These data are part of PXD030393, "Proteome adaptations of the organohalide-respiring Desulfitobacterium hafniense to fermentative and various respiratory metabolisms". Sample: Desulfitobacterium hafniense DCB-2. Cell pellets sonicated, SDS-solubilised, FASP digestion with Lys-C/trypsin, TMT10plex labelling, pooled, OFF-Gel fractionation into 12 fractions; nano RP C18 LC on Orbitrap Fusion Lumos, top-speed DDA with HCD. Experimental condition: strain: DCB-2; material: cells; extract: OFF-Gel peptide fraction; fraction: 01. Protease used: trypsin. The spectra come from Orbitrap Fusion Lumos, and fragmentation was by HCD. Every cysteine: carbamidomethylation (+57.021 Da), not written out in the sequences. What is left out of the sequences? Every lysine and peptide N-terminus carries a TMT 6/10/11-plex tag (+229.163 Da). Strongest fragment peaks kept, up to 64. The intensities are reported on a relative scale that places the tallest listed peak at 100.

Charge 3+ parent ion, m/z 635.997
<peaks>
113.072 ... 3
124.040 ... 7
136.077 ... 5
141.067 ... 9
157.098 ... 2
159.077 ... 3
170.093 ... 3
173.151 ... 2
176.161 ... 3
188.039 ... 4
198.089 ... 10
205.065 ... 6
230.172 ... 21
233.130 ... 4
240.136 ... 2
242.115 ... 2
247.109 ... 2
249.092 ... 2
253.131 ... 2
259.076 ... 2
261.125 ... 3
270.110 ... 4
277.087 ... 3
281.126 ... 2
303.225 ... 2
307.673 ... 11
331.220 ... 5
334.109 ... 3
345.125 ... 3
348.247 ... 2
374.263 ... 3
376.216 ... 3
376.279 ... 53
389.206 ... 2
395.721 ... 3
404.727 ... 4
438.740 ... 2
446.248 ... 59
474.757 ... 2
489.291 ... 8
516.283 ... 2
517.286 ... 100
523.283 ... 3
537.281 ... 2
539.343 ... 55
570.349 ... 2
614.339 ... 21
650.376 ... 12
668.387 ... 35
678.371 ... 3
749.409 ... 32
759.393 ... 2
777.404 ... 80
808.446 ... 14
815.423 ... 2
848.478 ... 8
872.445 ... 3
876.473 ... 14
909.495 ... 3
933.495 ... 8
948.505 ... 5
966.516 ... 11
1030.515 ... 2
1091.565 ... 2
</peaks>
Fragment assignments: Imm-Y 136.077; internal GT-H2O 141.067; internal VG 157.098; internal GT 159.077; internal GM[+15.9949] 205.065; intact tag 230.172; internal PY-CO 233.130; internal M[+15.9949]E-CO 249.092; internal M[+15.9949]E-H2O 259.076; internal PY 261.125; internal M[+15.9949]E 277.087; a1 303.225; b1 331.220; internal GM[+15.9949]E 334.109; y1 376.279; b2 446.248; a3 489.291; b3 517.286; y2 539.343; b4 614.339; y3-H2O 650.376; y3 668.387; a5 749.409; b5-H2O 759.393; b5 777.404; y5-CH4SO 808.446; y4 815.423; a6 848.478; y5 872.445; b6 876.473; y6-CH4SO 909.495; b7 933.495; y7-CH4SO 966.516; y7 1030.515; b9 1091.565
Likeliest peptide: TDAPYVGTGM[+15.9949]EYK
Estimated confidence: secure
Molecular formula: C79[13C]8H134N16[15N]2O27S | Intensity explained: 86% | Bond coverage: 12 of 12 | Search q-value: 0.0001 | Organism: Desulfitobacterium hafniense | Residues the ladder does not order: none